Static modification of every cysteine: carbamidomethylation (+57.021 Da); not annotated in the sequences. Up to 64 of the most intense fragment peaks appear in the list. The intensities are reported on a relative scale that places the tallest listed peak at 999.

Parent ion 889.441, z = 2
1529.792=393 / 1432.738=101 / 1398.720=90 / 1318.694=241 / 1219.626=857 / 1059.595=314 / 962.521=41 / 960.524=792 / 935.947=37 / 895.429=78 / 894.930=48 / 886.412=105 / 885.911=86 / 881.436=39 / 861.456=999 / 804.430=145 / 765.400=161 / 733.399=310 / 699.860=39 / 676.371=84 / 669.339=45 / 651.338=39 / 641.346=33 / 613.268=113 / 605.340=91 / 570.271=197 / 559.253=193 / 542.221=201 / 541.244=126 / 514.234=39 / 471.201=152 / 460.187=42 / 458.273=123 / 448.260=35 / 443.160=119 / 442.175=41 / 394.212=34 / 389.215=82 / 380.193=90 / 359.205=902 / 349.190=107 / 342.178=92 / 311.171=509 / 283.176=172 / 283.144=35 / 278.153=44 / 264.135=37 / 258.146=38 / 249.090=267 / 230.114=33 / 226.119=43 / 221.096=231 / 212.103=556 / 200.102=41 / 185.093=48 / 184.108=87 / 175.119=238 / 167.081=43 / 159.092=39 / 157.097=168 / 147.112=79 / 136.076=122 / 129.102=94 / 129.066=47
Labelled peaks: y1 +R 175.119, y3 +PS 359.205, y4 +V 458.273, y5 +F 605.340, y6 +A 676.371, y7 +G 733.399, y8 +A 804.430, y9 +G 861.456, y10 +V 960.524, y11 +V 1059.595, y12 +C 1219.626, y13 +V 1318.694, y14 +N 1432.738, y15 +P 1529.792, y15 2+ 765.400, b2 +M[+15.9949]T 249.090, b4 +PN 460.187, b5 +V 559.253, y3-NH3 342.178, y8-NH3 2+ 394.212, y13-NH3 2+ 651.338, b2-CH4SO 185.093, b4-H2O 442.175, b4-NH3 443.160, b5-H2O 541.244, b5-NH3 542.221, a2 221.096, int. GA 129.066, int. VG-CO 129.102, int. VG 157.097, int. PN-CO 184.108, int. AGA 200.102, int. PN 212.103, int. PNV 311.171, int. PNVC 471.201, int. PNVCV 570.271, int. PNVCVV 669.339
Putative peptide: M[+15.9949]TPNVCVVGAGAFVPSR (confidence 99%)
PTMs: oxidation on M1
Elemental formula: C76H124N22O23S2
Matched intensity: 84%
Bonds covered: 14 of 16
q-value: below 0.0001
Measured neutral mass: 1776.867 Da
Order taken from the database: M1-T2, P15-S16

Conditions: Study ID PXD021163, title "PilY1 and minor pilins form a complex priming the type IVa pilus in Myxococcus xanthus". The sample was taken from Myxococcus xanthus DK 1622. Sample conditions: strain: DK1622 derivative. Enzymatic digestion was performed using trypsin. Mass spectrometer used: Q Exactive.